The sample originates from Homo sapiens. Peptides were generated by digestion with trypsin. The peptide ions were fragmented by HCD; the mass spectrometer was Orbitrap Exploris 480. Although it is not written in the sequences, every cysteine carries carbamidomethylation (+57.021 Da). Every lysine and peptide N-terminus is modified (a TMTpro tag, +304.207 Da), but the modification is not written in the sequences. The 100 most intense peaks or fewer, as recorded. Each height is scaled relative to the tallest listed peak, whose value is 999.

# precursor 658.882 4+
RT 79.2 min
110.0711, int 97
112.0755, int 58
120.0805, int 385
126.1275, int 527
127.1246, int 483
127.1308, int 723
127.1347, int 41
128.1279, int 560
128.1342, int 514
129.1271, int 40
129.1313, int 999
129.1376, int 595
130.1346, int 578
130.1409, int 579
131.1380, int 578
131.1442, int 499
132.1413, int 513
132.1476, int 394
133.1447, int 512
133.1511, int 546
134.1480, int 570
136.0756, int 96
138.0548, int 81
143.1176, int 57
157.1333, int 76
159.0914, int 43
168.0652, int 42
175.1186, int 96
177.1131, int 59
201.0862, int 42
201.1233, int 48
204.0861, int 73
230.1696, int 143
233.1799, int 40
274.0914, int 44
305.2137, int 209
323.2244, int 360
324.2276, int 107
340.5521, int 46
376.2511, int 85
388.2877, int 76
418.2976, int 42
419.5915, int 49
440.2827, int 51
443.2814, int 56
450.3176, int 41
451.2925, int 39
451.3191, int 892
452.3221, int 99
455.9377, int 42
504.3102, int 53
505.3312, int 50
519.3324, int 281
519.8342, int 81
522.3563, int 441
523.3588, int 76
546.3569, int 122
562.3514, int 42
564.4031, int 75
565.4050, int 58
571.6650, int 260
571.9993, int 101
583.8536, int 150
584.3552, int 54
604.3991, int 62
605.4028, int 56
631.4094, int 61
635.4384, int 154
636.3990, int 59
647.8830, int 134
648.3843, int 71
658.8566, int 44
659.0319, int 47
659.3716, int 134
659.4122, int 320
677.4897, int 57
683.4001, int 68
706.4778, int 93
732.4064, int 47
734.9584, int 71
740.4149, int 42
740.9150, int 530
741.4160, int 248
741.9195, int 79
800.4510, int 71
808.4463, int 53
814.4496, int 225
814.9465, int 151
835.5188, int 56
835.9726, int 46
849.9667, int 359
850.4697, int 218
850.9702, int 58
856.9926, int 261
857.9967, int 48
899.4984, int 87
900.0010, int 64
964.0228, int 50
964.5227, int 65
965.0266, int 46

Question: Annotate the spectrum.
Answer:
y1 451.3191
y2 522.3563
y3 635.4384
y4 706.4778
y5 835.5188
b1 376.2511
b2 504.3102
b4²⁺ 519.3324
b5²⁺ 583.8536
b6²⁺ 647.8830
b7²⁺ 683.4001
b8²⁺ 740.9150
b9²⁺ 814.4496
b10²⁺ 849.9667
b11²⁺ 899.4984
b12²⁺ 964.0228
y2-NH3 505.3312
b8-NH3²⁺ 732.4064
int EA 201.0862
int KE 562.3514
immonium F 120.0805
tag ion 305.2137
reporter ion 126.1275
reporter ion 127.1246
reporter ion 127.1308
reporter ion 127.1347
reporter ion 128.1279
reporter ion 128.1342
reporter ion 129.1271
reporter ion 129.1313
reporter ion 129.1376
reporter ion 130.1346
reporter ion 130.1409
reporter ion 131.1380
reporter ion 131.1442
reporter ion 132.1413
reporter ion 132.1476
reporter ion 133.1447
reporter ion 133.1511
reporter ion 134.1480
y1 iso1 452.3221
b4²⁺ iso1 519.8342
y2 iso1 523.3588
b5²⁺ iso1 584.3552
b6²⁺ iso1 648.3843
b8²⁺ iso1 741.4160
b8²⁺ iso2 741.9195
b9²⁺ iso1 814.9465
b10²⁺ iso1 850.4697
b10²⁺ iso2 850.9702
b11²⁺ iso1 900.0010
b12²⁺ iso1 964.5227
b12²⁺ iso2 965.0266

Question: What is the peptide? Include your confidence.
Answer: AQTKEQADFAVEALAK, 99%